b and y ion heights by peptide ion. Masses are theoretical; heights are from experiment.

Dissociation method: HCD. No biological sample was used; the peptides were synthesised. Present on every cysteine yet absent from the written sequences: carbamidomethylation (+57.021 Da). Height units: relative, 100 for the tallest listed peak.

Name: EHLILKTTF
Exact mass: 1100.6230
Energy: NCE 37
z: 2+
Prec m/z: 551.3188
#Product m/z|norm. int.|annotation
166.086|86|y1
267.109|100|b2
267.134|18|y2
368.182|3|y3
380.193|67|b3
468.779|2|b8++
486.797|7|y8++
493.277|20|b4
496.277|24|y4
606.361|7|b5
609.361|14|y5
722.445|8|y6
835.529|5|y7

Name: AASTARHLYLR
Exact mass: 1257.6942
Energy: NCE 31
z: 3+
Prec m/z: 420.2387
#Product m/z|norm. int.|annotation
143.081|11|b2
175.119|15|y1
230.114|1|b3
288.203|3|y2
351.208|2|y5++
429.259|2|y6++
451.266|6|y3
464.777|8|y7++
515.301|16|y8++
558.817|100|y9++
564.350|4|y4
594.336|44|y10++
695.358|2|b7
701.409|4|y5

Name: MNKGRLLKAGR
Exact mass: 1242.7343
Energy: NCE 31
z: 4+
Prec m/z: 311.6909
#Product m/z|norm. int.|annotation
152.092|2|y3++
175.119|36|y1
216.140|6|y4++
232.140|40|y2
246.091|3|b2
290.859|5|y8+++
294.158|8|b5++
303.178|100|y3
333.558|8|y9+++
371.572|8|y10+++
407.275|5|y7++
431.272|36|y4
435.785|100|y8++
499.833|45|y9++
544.357|11|y5
657.441|10|y6